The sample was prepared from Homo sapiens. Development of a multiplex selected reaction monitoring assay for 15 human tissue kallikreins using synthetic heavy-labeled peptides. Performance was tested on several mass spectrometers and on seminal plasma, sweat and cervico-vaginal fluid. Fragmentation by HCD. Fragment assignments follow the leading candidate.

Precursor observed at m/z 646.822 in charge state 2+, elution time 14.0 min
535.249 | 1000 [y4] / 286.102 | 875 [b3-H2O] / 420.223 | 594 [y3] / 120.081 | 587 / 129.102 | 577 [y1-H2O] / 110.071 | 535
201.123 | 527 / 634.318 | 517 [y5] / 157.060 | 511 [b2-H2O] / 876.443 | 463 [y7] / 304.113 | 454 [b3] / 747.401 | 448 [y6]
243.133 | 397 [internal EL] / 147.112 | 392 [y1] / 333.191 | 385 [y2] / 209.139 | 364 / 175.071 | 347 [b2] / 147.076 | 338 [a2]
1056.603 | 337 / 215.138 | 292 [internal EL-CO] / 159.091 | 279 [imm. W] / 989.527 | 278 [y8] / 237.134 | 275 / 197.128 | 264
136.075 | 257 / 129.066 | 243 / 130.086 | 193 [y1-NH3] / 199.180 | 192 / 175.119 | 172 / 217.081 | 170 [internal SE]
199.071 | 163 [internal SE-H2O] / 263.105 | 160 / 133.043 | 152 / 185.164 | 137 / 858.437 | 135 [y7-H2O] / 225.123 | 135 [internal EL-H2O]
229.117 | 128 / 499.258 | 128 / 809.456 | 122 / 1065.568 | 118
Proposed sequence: SSELELVN(deam)SWK [almost certain]
Chemical formula: C57H89N13O21
Monoisotopic mass: 1291.6296 Da
Bond coverage: 9 of 10
Organism: Homo sapiens
Order not shown by the fragments: none